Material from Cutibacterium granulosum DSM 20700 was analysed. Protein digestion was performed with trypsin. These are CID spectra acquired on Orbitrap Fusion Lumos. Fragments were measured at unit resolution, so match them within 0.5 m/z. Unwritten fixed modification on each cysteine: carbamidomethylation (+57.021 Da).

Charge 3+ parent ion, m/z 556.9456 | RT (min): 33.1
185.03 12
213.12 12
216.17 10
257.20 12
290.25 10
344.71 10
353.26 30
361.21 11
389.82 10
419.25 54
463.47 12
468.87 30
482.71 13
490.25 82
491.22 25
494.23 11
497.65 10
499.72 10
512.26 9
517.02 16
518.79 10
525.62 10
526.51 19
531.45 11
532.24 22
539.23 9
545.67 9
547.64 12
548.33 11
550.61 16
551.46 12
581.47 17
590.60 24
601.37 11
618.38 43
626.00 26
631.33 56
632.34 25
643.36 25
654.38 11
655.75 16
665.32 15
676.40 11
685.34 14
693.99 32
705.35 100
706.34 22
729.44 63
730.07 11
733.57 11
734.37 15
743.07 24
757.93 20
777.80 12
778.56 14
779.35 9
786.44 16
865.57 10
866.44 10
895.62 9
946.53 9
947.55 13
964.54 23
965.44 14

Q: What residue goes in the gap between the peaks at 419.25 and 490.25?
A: It works out to 71.00, which fits alanine (A) (residue mass 71.04).

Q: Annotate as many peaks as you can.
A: y2 +DR = 290.25 | y3 +E = 419.25 | y4 +A = 490.25 | y5 +Q = 618.38 | y6 +S = 705.35 | y6²⁺ = 353.26 | y12²⁺ = 685.34 | y13²⁺ +D = 743.07 | b7²⁺ = 389.82 | b8 +S = 865.57 | b9 +V = 964.54 | b9²⁺ = 482.71 | b10²⁺ +S = 526.51 | b11²⁺ +Q = 590.60 | b12²⁺ +A = 626.00 | b6-H2O = 631.33 | b9-H2O = 946.53 | b11-H2O²⁺ = 581.47 | y14²⁺ or b7 = 778.56 | y4 iso1 = 491.22 | b6-H2O iso1 = 632.34 | y6 iso1 = 706.34 | b9 iso1 = 965.44

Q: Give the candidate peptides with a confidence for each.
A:
#1 LADLHVESVSQAEDR	high

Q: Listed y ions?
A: y2, y3, y4, y5, y6, y12 and y13.

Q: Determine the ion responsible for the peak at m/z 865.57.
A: Peak m/z 865.57 -> b8: the first 8 residues (LADLHVES), charge 1+.

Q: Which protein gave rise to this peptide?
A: RecF/RecN/SMC N-terminal domain protein (H641_02808, U1F0U8), residues 491 to 505; it is shared, with other genes numbering 2.

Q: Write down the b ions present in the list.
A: b7, b8, b9, b10, b11 and b12.